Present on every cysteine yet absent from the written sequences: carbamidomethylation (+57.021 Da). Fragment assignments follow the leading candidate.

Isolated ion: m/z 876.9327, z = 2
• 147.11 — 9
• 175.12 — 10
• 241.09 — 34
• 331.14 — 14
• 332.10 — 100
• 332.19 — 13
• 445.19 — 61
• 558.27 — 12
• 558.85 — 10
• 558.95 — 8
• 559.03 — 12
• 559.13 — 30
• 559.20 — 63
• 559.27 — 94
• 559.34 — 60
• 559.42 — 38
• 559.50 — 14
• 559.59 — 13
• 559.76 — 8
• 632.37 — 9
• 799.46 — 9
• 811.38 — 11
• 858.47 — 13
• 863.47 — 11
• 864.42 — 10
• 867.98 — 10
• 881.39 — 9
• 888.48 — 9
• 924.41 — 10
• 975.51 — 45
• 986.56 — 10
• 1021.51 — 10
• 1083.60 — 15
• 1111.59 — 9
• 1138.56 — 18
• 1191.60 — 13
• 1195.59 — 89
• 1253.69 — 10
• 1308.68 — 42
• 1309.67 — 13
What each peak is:
- y1+, 147.11
- CGL internal, 331.14
- b3+, 332.10
- y3+, 332.19
- b4+, 445.19
- b5+, 558.27
- y8+, 888.48
- y9+, 975.51
- y11+, 1195.59
- y12+, 1308.68
First choice: [Carbamyl]-ACGLLGYSSQDLIGQK
Match confidence: 0.99
Not ruled out: none found
PTMs: carbamylation on the N-terminus | Elemental formula: C74H121N21O26S | Calculated mass: 1751.8512 Da | Error: -0.2 ppm | Bond coverage: 7 of 15 | Residues whose order the peaks leave open: A1-G3, G6-Y7, S9-I13, G14-Q15

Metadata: Sample source (organism): Homo sapiens. The sample: strain: NB4; material: cells; medium: RPMI-1640; method: label-free nanoLC-MS/MS, Q Exactive, Top10 HCD. Proteins were cut into peptides with trypsin. Fragmentation used: HCD.